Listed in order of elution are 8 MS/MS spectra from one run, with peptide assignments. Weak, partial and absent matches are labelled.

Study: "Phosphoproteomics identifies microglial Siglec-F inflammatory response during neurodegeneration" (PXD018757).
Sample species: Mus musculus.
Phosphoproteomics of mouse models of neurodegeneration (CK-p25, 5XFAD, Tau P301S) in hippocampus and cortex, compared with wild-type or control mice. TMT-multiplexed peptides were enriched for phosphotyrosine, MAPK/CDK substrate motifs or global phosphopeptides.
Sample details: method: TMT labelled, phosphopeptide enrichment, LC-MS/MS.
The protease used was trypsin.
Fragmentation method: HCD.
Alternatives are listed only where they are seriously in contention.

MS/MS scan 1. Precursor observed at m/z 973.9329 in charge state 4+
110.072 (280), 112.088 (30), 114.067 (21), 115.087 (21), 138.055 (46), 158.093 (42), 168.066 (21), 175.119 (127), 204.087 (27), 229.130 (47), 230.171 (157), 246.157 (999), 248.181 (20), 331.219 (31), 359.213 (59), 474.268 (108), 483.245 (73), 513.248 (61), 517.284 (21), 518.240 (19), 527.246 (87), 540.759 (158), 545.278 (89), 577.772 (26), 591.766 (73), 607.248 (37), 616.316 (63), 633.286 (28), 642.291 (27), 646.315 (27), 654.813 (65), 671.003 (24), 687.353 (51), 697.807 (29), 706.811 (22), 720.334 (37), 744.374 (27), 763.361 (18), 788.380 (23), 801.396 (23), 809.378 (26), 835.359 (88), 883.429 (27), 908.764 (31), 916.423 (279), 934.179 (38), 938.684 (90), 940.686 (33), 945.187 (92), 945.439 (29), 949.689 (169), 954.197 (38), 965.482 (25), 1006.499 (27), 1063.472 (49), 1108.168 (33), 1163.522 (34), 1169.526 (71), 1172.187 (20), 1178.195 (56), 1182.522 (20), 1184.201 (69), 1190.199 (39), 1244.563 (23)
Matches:
1. (+229.16)-EGEAAGGDHETESTS(+79.97)DK(+229.16)ETDIDDRYGDLDAR: very low
2. (+229.16)-EGEAAGGDHETES(+79.97)TSDK(+229.16)ETDIDDRYGDLDAR: very low
3. (+229.16)-EGEAAGGDHETEST(+79.97)SDK(+229.16)ETDIDDRYGDLDAR: very low
4. (+229.16)-EGEAAGGDHETESTSDK(+229.16)ET(+79.97)DIDDRYGDLDAR: very low
Explained peaks (best match): 110.072 (H immonium), 112.088 (R-NH3 immonium), 158.093 (y(1)-NH3+), 175.119 (y(1)+), 229.130 (y(2)-NH3+), 230.171 (cleaved tag), 246.157 (y(2)+), 331.219 (a(1)+), 359.213 (b(1)+), 474.268 (y(4)+), 483.245 (y(8)++), 517.284 (a(3)+), 518.240 (b(9)-H2O++), 527.246 (b(9)++), 540.759 (y(9)++), 545.278 (b(3)+), 591.766 (b(10)++), 616.316 (b(4)+), 633.286 (b(11)-H2O++), 642.291 (b(11)++), 646.315 (y(6)+), 654.813 (y(11)++), 671.003 (y(15)+++), 687.353 (b(5)+), 697.807 (b(12)-H2O++), 706.811 (b(12)++), 744.374 (b(6)+), 801.396 (b(7)+), 809.378 (y(7)+), 835.359 (b(15)-H3PO4++), 916.423 (b(8)+), 965.482 (y(8)+), 1182.522 (b(10)+)

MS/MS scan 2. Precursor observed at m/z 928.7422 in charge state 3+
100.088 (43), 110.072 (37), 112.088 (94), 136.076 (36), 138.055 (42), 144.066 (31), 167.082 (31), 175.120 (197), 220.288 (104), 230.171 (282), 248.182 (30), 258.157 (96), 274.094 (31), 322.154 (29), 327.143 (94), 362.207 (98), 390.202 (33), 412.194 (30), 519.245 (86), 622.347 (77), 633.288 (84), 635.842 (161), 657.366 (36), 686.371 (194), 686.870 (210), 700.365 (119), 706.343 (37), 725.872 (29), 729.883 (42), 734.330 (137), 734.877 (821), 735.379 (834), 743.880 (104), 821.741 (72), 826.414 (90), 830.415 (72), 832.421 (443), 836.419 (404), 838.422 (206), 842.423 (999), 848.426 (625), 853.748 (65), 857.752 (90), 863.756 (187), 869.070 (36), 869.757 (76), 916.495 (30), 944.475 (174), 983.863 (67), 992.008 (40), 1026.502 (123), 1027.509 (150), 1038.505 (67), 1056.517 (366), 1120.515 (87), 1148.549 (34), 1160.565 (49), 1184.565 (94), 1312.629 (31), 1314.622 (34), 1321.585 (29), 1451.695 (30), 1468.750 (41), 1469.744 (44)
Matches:
1. (+229.16)-C(+57.02)ENTPLIGRES(+79.97)PPPSYTS(+79.97)SM(+15.99)R: very low
2. (+229.16)-C(+57.02)ENTPLIGRES(+79.97)PPPS(+79.97)YTSSM(+15.99)R: very low
3. (+229.16)-C(+57.02)ENTPLIGRES(+79.97)PPPSYTSS(+79.97)M(+15.99)R: very low
4. (+229.16)-C(+57.02)ENTPLIGRES(+79.97)PPPSYT(+79.97)SSM(+15.99)R: very low
Explained peaks (best match): 112.088 (R-NH3 immonium), 136.076 (Y immonium), 175.120 (y(1)+), 230.171 (cleaved tag), 258.157 (y(2)-CH4SO+), 322.154 (y(2)+), 362.207 (a(1)+), 390.202 (b(1)+), 519.245 (b(2)+), 633.288 (b(3)+), 635.842 (b(9)++), 700.365 (b(10)++), 706.343 (a(4)+), 734.330 (b(4)+), 734.877 (b(11)-H3PO4++), 735.379 (b(11)-H3PO4++ iso1), 944.475 (b(6)+), 1120.515 (y(10)-H3PO4+), 1468.750 (b(11)-H3PO4+), 1469.744 (b(11)-H3PO4+ iso1)

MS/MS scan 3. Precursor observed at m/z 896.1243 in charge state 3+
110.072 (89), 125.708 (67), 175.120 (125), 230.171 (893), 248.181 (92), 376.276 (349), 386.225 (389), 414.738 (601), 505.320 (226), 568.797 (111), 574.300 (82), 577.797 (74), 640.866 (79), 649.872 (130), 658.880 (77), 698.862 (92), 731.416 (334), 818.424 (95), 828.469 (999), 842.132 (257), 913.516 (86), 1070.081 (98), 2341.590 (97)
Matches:
1. (+229.16)-SS(+79.97)PK(+229.16)SEIEVM(+15.99)SEPPEEK(+229.16): moderate
2. (+229.16)-S(+79.97)SPK(+229.16)SEIEVM(+15.99)SEPPEEK(+229.16): very low
Explained peaks (best match): 230.171 (cleaved tag), 376.276 (y(1)+), 386.225 (b(2)-H3PO4+), 414.738 (y(5)++), 505.320 (y(2)+), 568.797 (b(6)-H2O++), 577.797 (b(6)++), 649.872 (b(8)-H3PO4++), 698.862 (b(8)++), 731.416 (y(4)+), 828.469 (y(5)+), 913.516 (int. PK(+229.16)SEIE)

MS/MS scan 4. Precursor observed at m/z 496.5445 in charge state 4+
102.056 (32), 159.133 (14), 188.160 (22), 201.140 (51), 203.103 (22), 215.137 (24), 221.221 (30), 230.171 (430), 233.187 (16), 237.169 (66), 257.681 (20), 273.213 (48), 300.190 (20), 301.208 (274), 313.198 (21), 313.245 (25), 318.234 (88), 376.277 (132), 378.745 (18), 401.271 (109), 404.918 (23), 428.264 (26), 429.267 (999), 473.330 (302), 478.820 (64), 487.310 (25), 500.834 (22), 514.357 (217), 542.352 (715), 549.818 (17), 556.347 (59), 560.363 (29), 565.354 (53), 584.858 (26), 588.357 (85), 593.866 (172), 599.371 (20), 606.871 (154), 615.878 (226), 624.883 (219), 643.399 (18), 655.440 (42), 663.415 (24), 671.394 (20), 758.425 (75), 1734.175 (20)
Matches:
1. (+229.16)-AQIITEK(+229.16)T(+79.97)SPK(+229.16): high
Explained peaks: 102.056 (E immonium), 230.171 (cleaved tag), 237.169 (y(2)++), 273.213 (a(1)+), 301.208 (b(1)+), 376.277 (y(1)+), 401.271 (a(2)+), 429.267 (b(2)+), 473.330 (y(2)+), 487.310 (int. EK(+229.16)), 500.834 (y(5)-H3PO4++), 514.357 (a(3)+), 542.352 (b(3)+), 549.818 (y(5)++), 560.363 (y(3)+), 565.354 (y(6)-H3PO4++), 588.357 (int. TEK(+229.16)), 615.878 (y(7)-H3PO4++), 643.399 (y(4)-H3PO4+), 655.440 (b(4)+), 663.415 (b(8)-H3PO4++)

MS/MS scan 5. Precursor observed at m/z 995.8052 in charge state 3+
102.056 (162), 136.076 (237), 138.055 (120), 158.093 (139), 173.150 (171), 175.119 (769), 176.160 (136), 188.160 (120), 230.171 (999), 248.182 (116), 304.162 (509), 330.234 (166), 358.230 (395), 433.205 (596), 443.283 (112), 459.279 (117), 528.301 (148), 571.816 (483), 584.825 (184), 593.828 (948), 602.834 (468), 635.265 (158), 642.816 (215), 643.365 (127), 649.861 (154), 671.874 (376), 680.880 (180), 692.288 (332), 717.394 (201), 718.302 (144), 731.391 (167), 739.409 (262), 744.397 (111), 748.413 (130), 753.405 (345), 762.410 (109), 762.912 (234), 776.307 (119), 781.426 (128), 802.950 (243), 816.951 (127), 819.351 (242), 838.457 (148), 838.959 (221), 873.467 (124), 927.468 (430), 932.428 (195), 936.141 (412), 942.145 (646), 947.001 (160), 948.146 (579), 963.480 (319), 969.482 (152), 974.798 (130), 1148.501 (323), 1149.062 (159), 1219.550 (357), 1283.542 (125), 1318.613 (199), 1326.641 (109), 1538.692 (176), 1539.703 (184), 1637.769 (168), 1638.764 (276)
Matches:
1. (+229.16)-QTS(+79.97)K(+229.16)GEDVGYVASEITM(+15.99)SDEER: very high
Explained peaks: 102.056 (E immonium), 136.076 (Y immonium), 158.093 (y(1)-NH3+), 175.119 (y(1)+), 230.171 (cleaved tag), 304.162 (y(2)+), 330.234 (a(1)+), 358.230 (b(1)+), 433.205 (y(3)+), 443.283 (b(4)-H3PO4++), 459.279 (b(2)+), 528.301 (b(3)-H3PO4+), 593.828 (b(7)-H3PO4++), 635.265 (y(5)+), 642.816 (b(7)++), 643.365 (b(8)-H3PO4++), 671.874 (b(9)-H3PO4++), 718.302 (y(6)-CH4SO+), 753.405 (b(10)-H3PO4++), 819.351 (y(7)-CH4SO+), 838.457 (b(12)-H3PO4++), 838.959 (b(12)-H3PO4++ iso1), 932.428 (y(8)-CH4SO+), 1219.550 (y(11)-CH4SO+), 1283.542 (y(11)+), 1318.613 (y(12)-CH4SO+), 1538.692 (y(14)-CH4SO+), 1539.703 (y(14)-CH4SO+ iso1), 1637.769 (y(15)-CH4SO+), 1638.764 (y(15)-CH4SO+ iso1)

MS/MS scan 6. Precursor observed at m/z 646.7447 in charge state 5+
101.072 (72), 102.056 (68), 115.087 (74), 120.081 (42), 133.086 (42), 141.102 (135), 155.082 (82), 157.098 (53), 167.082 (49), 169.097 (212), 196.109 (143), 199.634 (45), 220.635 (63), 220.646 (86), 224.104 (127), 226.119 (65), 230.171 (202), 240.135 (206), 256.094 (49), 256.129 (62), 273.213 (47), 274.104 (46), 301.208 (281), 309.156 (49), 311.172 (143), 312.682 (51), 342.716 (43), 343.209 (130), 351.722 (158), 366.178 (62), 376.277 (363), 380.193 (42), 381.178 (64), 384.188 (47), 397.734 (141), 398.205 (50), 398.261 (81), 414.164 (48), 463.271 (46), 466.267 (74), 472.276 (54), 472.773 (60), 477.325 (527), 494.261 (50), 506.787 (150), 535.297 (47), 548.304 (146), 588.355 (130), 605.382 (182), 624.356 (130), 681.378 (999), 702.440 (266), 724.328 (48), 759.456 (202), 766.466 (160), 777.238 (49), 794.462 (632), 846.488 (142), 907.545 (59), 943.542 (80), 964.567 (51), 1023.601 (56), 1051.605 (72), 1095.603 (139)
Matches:
1. (+229.16)-APPEGLLGSPAAASGESALLTS(+79.97)PSGPQTK(+229.16): moderate
2. (+229.16)-APPEGLLGS(+79.97)PAAASGESALLTSPSGPQTK(+229.16): very low
3. (+229.16)-APPEGLLGSPAAAS(+79.97)GESALLTSPSGPQTK(+229.16): very low
Explained peaks (best match): 101.072 (Q immonium), 102.056 (E immonium), 141.102 (int. PA-CO), 155.082 (int. GP), 169.097 (int. PA), 226.119 (int. PQ), 230.171 (cleaved tag), 240.135 (int. PAA), 256.094 (int. SGE-H2O), 256.129 (int. SPA), 273.213 (a(1)+), 274.104 (int. SGE), 301.208 (b(1)+), 311.172 (int. PAAA), 342.716 (y(4)-H2O++), 343.209 (y(4)-NH3++), 351.722 (y(4)++), 376.277 (y(1)+), 381.178 (int. PPEG), 384.188 (int. GPQT), 398.205 (int. PAAAS), 398.261 (b(2)+), 463.271 (y(7)-H2O++), 472.276 (y(7)++), 472.773 (y(7)++ iso1), 477.325 (y(2)+), 494.261 (int. PPEGL), 506.787 (y(8)-H3PO4++), 588.355 (y(3)-NH3+), 605.382 (y(3)+), 624.356 (b(4)+), 681.378 (b(5)+), 702.440 (y(4)+), 759.456 (y(5)+), 766.466 (a(6)+), 794.462 (b(6)+), 846.488 (y(6)+), 907.545 (b(7)+), 943.542 (y(7)+), 964.567 (b(8)+), 1023.601 (a(9)+), 1051.605 (b(9)+)

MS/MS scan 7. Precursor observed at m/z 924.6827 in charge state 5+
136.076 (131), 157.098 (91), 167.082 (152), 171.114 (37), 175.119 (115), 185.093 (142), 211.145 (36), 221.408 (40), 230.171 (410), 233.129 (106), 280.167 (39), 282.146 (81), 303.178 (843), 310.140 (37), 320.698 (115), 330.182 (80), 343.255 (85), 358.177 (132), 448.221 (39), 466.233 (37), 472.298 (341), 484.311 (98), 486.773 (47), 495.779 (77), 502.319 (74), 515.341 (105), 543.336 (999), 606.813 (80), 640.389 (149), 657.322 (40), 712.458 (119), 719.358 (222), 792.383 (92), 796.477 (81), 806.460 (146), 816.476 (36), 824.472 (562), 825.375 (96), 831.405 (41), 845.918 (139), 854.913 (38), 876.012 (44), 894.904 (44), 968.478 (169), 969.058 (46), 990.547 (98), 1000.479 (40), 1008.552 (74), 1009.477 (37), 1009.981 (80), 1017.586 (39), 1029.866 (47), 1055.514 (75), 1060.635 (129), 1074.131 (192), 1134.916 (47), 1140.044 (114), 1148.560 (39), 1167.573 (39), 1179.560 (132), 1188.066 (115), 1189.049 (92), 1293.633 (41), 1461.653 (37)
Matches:
1. (+229.16)-LEAPPSPSLGSGLGSK(+229.16)PLPPYPTEPSS(+79.97)PERSPPSPATDQR: moderate
2. (+229.16)-LEAPPSPSLGSGLGSK(+229.16)PLPPYPTEPS(+79.97)SPERSPPSPATDQR: very low
Explained peaks (best match): 136.076 (Y immonium), 157.098 (int. PS-CO), 167.082 (int. PS-H2O), 171.114 (int. LG), 175.119 (y(1)+), 185.093 (int. PS), 211.145 (int. PL), 230.171 (cleaved tag), 282.146 (int. PPS), 303.178 (y(2)+), 343.255 (b(1)+), 358.177 (int. PPY), 466.233 (int. PPSPS), 472.298 (b(2)+), 484.311 (int. GSK(+229.16)-H2O), 502.319 (int. GSK(+229.16)), 515.341 (a(3)+), 543.336 (b(3)+), 640.389 (b(4)+), 719.358 (y(13)++), 796.477 (a(6)+), 806.460 (b(6)-H2O+), 824.472 (b(6)+), 845.918 (y(16)-H3PO4++), 894.904 (y(16)++), 968.478 (y(9)+), 969.058 (b(16)++), 990.547 (b(8)-H2O+), 1008.552 (b(8)+), 1009.477 (y(19)-H3PO4++), 1009.981 (y(19)-H3PO4++ iso1), 1017.586 (b(17)++), 1055.514 (y(10)+), 1074.131 (b(18)++), 1188.066 (y(22)-H3PO4++)

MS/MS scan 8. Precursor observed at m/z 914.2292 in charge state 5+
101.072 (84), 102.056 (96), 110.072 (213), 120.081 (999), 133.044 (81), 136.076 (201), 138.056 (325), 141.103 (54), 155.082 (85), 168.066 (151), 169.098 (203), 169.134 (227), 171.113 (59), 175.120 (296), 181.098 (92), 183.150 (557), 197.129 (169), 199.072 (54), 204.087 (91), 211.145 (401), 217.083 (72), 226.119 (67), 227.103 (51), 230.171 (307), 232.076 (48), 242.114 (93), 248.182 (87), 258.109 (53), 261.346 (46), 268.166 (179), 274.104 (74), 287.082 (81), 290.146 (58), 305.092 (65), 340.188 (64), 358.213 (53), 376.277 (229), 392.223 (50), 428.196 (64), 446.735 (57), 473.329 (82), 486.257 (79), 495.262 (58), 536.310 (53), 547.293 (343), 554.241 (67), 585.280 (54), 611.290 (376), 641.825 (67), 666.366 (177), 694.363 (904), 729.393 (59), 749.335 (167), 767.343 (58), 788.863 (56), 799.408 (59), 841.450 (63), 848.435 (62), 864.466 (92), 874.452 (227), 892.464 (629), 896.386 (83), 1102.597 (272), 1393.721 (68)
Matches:
1. (+229.16)-TSEFPTPLFSGPLEPVAC(+57.02)GSVISEGSPLTEQEESS(+79.97)PSHDR: moderate
2. (+229.16)-TSEFPTPLFSGPLEPVAC(+57.02)GSVISEGSPLTEQEES(+79.97)SPSHDR: very low
Explained peaks (best match): 101.072 (Q immonium), 102.056 (E immonium), 110.072 (H immonium), 120.081 (F immonium), 133.044 (C(cam) immonium), 155.082 (int. GP), 169.134 (int. PV-CO), 171.113 (int. VA), 175.120 (y(1)+), 183.150 (int. PL-CO), 197.129 (int. PV), 199.072 (int. SE-H2O), 211.145 (int. PL), 217.083 (int. SE), 227.103 (int. EP), 230.171 (cleaved tag), 232.076 (int. AC(+57.02)), 242.114 (int. SGP), 258.109 (int. EQ), 268.166 (int. GPL), 274.104 (int. SEG), 287.082 (int. C(+57.02)GS-H2O), 290.146 (y(2)+), 305.092 (int. C(+57.02)GS), 340.188 (int. PLE), 358.213 (int. PLF), 428.196 (int. PVAC(+57.02)), 536.310 (int. PLEPV), 547.293 (b(3)+), 611.290 (y(5)+), 666.366 (a(4)+), 694.363 (b(4)+), 767.343 (y(7)-H3PO4+), 864.466 (a(6)+), 874.452 (b(6)-H2O+), 892.464 (b(6)+), 896.386 (y(8)-H3PO4+), 1102.597 (b(8)+), 1393.721 (b(11)+)